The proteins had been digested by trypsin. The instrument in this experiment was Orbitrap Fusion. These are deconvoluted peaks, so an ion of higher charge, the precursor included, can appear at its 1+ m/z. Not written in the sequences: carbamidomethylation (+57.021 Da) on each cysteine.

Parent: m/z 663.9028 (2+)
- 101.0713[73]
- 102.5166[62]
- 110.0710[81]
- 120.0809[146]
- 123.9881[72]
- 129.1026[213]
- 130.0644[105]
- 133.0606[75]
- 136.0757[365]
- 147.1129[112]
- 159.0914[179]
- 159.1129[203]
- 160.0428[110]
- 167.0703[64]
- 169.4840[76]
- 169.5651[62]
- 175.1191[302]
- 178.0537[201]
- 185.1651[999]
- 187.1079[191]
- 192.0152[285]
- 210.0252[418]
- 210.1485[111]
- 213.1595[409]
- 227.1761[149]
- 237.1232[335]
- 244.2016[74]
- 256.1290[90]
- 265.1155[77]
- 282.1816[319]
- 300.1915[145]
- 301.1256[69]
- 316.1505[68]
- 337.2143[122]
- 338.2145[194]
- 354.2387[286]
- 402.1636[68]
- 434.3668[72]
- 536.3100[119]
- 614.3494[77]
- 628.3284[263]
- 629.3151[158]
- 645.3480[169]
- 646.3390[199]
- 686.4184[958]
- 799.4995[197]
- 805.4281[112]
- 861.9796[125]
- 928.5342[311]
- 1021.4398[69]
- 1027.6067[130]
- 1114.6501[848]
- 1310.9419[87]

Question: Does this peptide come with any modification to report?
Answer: No modifications to list.

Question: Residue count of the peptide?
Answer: Peptide length = 12 residues.

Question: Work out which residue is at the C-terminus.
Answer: Arginine, symbol R.

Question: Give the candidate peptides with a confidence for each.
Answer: VISVELPTTIVR, probability 0.99

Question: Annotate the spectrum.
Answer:
* 159.1129 = SV-CO internal
* 175.1191 = y1
* 185.1651 = a2
* 187.1079 = SV internal
* 213.1595 = b2
* 282.1816 = b3-H2O
* 300.1915 = b3
* 316.1505 = SVE internal
* 686.4184 = y6
* 799.4995 = y7
* 928.5342 = y8
* 1027.6067 = y9
* 1114.6501 = y10